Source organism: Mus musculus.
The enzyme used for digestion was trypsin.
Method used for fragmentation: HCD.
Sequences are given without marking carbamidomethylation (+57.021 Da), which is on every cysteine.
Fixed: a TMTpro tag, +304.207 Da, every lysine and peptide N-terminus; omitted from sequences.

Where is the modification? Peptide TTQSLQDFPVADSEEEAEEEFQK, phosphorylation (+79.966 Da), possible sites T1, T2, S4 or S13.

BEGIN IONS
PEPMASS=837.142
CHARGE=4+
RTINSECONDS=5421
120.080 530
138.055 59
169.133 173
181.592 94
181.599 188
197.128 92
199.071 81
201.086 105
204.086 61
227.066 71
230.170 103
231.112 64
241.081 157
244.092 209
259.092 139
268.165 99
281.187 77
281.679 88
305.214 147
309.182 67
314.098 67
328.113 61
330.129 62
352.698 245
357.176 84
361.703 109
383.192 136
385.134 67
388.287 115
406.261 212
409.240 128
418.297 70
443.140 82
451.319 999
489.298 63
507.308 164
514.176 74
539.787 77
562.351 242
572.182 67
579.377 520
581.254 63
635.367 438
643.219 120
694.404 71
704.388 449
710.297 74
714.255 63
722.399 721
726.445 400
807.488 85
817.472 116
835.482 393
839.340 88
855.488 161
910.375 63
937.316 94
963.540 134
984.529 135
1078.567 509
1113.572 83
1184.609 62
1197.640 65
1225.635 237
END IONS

Ion evidence (b4 at 722.399, b5 at 835.482 and b7 at 1078.567) fits S13, not S4. ion(s): b3 at 635.367, b4 at 722.399 and b7 at 1078.567 | fits: S13 | does not fit: T2. Judged by b3 at 635.367, b4 at 722.399 and b7 at 1078.567, the fit is to S13 and not to T1. S13 is the site: TTQSLQDFPVADS[Phospho]EEEAEEEFQK.

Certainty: confident, 99%
Ion assignments: y1 451.32; b4 722.40; imm F 120.08; y2 579.38; b7 1078.57; b4-H2O 704.39; b3 635.37; y3 726.45; b5 835.48; y2-NH3 562.35; b8 1225.64; b1 406.26; internal QD 244.09; internal PV-CO 169.13; b2 507.31; y4 855.49; internal EE-H2O 241.08; cleaved tag 305.21; internal EE 259.09; internal PVAD 383.19; y5 984.53; b6 963.54; b5-H2O 817.47; internal EA 201.09; internal PVA 268.17; internal PV 197.13; y2-NH3 2+ 281.68; a5 807.49; internal LQD 357.18; y6 1113.57; a4 694.40; a8 1197.64; b2-H2O 489.30; y7 1184.61; internal EEA 330.13